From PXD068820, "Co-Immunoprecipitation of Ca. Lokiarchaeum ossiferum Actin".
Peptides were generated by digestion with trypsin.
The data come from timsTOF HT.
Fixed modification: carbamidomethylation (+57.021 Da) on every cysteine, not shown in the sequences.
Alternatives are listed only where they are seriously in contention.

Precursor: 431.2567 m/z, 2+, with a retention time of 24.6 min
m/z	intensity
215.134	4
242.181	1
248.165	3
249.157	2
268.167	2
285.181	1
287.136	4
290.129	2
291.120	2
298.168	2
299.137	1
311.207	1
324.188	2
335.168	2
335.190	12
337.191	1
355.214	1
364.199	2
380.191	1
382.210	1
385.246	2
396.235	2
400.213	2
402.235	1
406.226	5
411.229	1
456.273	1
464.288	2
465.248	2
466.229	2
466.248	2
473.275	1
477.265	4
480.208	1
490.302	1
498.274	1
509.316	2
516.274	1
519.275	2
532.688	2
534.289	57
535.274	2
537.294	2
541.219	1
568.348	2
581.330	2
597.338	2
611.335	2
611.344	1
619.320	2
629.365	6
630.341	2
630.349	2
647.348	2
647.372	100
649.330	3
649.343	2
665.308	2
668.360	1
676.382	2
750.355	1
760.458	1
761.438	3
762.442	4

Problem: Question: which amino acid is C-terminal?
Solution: Threonine, T.

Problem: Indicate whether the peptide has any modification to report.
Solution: No, nothing to report.

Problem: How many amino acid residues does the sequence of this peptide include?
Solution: A total of 8 residues.

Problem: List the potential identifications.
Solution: TLIQSAKT
Estimated probability: 0.98

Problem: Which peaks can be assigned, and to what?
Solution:
248.165,y2
287.136,internal-QSA
324.188,y6(2+)
406.226,y4
456.273,b4
516.274,y5-H2O
534.289,y5
629.365,y6-H2O
630.349,y6-NH3
647.372,y6
760.458,y7

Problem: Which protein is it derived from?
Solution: Phosphoglycerate kinase (NEF87_004365, A0ABY6HXD5), residues 311 to 318.

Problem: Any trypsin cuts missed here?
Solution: The number of missed sites is 1: after K7.

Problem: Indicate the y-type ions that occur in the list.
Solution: y2, y4, y5, y6 and y7.

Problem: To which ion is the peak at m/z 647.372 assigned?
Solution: Peak at m/z 647.372, assigned y6: the last 6 residues (IQSAKT), charge 1+.